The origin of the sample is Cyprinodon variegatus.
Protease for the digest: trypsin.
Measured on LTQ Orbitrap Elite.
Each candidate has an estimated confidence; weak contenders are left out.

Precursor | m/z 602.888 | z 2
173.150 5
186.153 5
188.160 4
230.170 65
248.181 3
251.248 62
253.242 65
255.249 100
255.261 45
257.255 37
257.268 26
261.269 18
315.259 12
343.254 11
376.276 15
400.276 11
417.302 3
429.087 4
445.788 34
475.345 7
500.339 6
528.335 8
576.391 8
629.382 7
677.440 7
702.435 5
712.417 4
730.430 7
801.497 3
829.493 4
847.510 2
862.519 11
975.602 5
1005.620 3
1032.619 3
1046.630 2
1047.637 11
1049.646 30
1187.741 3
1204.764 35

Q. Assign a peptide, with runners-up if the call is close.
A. (+229.16)-LGQTTVK(+229.16) (confident)

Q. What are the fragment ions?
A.
230.170 cleaved tag
315.259 a1
343.254 b1
376.276 y1
400.276 b2
475.345 y2
500.339 a3
528.335 b3
576.391 y3
629.382 b4
677.440 y4
702.435 a5
712.417 b5-H2O
730.430 b5
829.493 b6
862.519 y6
1204.764 parent

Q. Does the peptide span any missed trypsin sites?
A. No.